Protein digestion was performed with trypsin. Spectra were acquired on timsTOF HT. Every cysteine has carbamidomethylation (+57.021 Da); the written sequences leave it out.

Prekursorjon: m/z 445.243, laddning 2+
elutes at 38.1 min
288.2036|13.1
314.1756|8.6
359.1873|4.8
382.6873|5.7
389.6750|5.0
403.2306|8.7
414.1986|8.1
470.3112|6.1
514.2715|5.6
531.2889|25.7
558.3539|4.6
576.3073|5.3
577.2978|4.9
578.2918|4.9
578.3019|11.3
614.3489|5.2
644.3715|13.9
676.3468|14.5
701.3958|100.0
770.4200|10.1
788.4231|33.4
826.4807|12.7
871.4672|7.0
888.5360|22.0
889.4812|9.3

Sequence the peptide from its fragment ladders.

The precursor ion (m/z 445.243, charge 2+) has a neutral mass of 888.471 Da.

Reading the y ions from the C-terminus, with water plus a proton (19.018) as the start:
y2 288.2036: +269.1858 = a mass that would fit L/I + R
y3 403.2306: +115.0270 = D
y4 531.2889: +128.0583 = Q
y5 644.3715: +113.0826 = L/I
y6 701.3958: +57.0243 = G
y7 788.4231: +87.0273 = S
Going from the last y ion to the whole peptide (MH+): 101.06 = T

Reading, N- to C-terminus: TSGLQD<gap 269.1858> (unresolved stretches are given as masses). I and L are not distinguished.

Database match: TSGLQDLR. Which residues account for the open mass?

269.1858 Da is LR, whose residues add up to 269.185.
The peptide's calculated mass is 888.466 Da.

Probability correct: 99%
Marked peaks:
mz,ion
288.2036,y(2)
314.1756,y(5)-NH3++
359.1873,b(4)
403.2306,y(3)
414.1986,internal-GLQD
531.2889,y(4)
644.3715,y(5)
701.3958,y(6)
770.4200,y(7)-H2O
788.4231,y(7)